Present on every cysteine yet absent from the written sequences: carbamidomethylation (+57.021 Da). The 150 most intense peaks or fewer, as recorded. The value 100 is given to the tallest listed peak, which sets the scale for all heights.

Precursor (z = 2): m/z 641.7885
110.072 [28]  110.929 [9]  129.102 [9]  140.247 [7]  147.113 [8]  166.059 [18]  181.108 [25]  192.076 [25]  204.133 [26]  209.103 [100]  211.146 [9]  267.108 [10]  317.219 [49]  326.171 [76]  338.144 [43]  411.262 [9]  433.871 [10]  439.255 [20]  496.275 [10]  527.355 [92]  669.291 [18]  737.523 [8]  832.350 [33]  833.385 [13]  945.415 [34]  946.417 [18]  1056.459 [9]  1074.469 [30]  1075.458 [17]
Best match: AHELYYSRDE (confidence 90%)
Chemical formula: C56H79N15O20; Monoisotopic mass: 1281.5626 Da; Cleavages seen: 4 of 9; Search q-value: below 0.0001; From protein: Peptidoglycan-N-acetylglucosamine deacetylase (pgdA, Q8DP63); Taxon: Streptococcus pneumoniae; Observed mass: 1281.562 Da; Residues whose order the peaks leave open: A1-H2, Y6-E10
Annotated peaks:
imm(H) 110.07
a2 181.11
b2 209.10
int. HE 267.11
b3 338.14
y5 669.29
y6 832.35
y7 945.42
y7 iso1 946.42
y8-H2O 1056.46
y8 1074.47

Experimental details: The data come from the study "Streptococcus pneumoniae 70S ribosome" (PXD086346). Sample organism: Streptococcus pneumoniae TIGR4. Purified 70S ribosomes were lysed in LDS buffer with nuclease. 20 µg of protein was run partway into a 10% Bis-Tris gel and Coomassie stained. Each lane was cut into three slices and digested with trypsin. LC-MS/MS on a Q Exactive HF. Sample details: strain: TIGR4; material: purified 70S ribosome; genotype: wild type; extract: in-gel trypsin digest, three gel slices. Digestion protease: trypsin. Mass spectrometer: Q Exactive HF.